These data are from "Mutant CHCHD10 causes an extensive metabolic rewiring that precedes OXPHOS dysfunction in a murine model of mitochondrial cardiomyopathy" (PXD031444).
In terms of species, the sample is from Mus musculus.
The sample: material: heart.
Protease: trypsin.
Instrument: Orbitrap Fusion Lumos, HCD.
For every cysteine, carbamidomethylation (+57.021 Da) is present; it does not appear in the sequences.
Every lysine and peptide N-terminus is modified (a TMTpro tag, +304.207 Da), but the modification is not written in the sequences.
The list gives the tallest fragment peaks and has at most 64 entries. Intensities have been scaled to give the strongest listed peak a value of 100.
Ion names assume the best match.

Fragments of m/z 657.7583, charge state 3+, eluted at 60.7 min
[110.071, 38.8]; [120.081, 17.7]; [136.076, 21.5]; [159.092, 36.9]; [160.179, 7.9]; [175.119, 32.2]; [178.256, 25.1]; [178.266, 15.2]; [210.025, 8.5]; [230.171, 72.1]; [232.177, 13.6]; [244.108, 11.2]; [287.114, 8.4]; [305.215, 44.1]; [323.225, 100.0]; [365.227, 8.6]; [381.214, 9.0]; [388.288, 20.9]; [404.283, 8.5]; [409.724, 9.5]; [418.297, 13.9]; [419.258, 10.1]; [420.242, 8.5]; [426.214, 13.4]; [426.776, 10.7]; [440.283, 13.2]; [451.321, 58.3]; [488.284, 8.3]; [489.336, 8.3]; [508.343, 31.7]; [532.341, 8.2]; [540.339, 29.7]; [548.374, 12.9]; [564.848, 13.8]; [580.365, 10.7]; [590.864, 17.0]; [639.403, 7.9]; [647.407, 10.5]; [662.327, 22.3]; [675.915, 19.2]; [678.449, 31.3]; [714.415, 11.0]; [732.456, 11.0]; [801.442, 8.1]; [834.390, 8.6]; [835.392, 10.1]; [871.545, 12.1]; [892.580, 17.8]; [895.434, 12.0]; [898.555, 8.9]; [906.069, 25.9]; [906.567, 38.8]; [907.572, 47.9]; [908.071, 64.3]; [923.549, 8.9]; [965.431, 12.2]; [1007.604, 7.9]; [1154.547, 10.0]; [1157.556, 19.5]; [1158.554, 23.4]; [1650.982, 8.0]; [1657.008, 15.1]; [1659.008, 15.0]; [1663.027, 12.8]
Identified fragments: {"y1 +K": 451.321, "y2 +G": 508.343, "y4 +GI": 678.449, "y6 +TL": 892.580, "y7 +D": 1007.604, "b1 +N": 419.258, "b2 +L": 532.341, "b4^2+ +KD": 540.339, "b5^2+ +T": 590.864, "b6^2+ +L": 647.407, "b7^2+ +G": 675.915, "b8^2+ +I": 732.456, "intact tag": 305.215}
Peptide: NLKDTLGIGK, likely / NLKDTLGLGK, long shot
Observed mass: 1970.253 Da